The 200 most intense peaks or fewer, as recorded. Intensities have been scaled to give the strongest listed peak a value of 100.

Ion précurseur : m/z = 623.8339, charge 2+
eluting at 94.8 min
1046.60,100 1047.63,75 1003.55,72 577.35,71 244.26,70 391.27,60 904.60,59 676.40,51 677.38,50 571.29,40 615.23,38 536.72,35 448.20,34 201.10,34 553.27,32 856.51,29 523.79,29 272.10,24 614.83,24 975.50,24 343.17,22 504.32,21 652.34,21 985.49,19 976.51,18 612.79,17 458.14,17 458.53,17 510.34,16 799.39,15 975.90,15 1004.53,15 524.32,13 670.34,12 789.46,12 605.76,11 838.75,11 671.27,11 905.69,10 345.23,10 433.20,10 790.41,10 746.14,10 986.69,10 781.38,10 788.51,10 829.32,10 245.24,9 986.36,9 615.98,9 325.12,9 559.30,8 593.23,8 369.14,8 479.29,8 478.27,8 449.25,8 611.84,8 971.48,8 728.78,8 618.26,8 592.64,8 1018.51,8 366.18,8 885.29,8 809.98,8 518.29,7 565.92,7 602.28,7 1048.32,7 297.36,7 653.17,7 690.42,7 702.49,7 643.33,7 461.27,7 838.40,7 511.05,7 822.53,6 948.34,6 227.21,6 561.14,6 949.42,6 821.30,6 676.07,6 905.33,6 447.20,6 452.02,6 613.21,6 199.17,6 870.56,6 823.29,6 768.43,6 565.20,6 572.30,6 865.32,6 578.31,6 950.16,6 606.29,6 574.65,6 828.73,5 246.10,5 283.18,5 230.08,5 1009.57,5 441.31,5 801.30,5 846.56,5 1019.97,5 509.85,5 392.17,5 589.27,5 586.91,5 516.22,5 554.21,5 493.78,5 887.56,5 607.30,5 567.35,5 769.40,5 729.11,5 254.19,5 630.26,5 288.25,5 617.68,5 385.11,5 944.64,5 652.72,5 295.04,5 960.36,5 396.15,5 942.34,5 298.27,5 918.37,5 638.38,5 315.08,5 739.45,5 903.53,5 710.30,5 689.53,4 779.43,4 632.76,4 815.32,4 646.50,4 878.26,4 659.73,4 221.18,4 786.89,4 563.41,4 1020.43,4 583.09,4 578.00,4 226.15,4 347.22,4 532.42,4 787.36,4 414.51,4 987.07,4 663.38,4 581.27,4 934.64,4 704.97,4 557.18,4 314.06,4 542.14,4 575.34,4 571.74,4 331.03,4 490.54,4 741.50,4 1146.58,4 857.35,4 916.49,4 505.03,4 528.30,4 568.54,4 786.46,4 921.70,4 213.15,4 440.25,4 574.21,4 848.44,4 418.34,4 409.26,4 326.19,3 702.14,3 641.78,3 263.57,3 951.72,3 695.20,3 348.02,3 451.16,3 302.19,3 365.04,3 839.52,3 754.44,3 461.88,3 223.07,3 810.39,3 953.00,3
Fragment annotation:
201.10  b2
244.26  y2 or a3
254.19  b3-H2O
272.10  b3
325.12  b4-H2O
343.17  b4
391.27  y3
392.17  y3 isotope
440.25  b5-H2O
448.20  y4
449.25  y4 isotope
458.14  b5
523.79  y10²⁺
553.27  b6-H2O
554.21  b6-H2O isotope
559.30  y5-H2O
571.29  b6
577.35  y5
615.23  precursor-H2O²⁺
652.34  b7-H2O
670.34  b7
676.40  y6
781.38  b8-H2O
789.46  y7
799.39  b8
856.51  b9
857.35  b9 isotope
904.60  y8
975.50  y9
985.49  b10-H2O
986.36  b10-H2O isotope
1003.55  b10
1004.53  b10 isotope
1046.60  y10
1047.63  y10 isotope
Sequence: SIAADLVEGFPK
Probability correct: 0.99
Modifications: none; Molecular formula: C57H91N13O18; Calculated monoisotopic mass: 1245.6605 Da; Precursor error: -5.8 ppm; Explained intensity: 49%; Bonds covered: 9 of 11; Protein: ABC transporter domain-containing protein (AB1Y20_005507, A0AB34J6F6); Order not shown by the fragments: S1-I2, P11-K12

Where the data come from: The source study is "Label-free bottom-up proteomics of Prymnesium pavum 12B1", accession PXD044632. organism=Prymnesium parvum. Conditions of this sample: strain: 12B1; material: lyophilized cell pellet; extract: tryptic peptides (urea/SDS lysate). Proteins were proteolysed with trypsin. Acquired on Orbitrap Fusion with CID. Fragment m/z values are accurate only to about 0.5.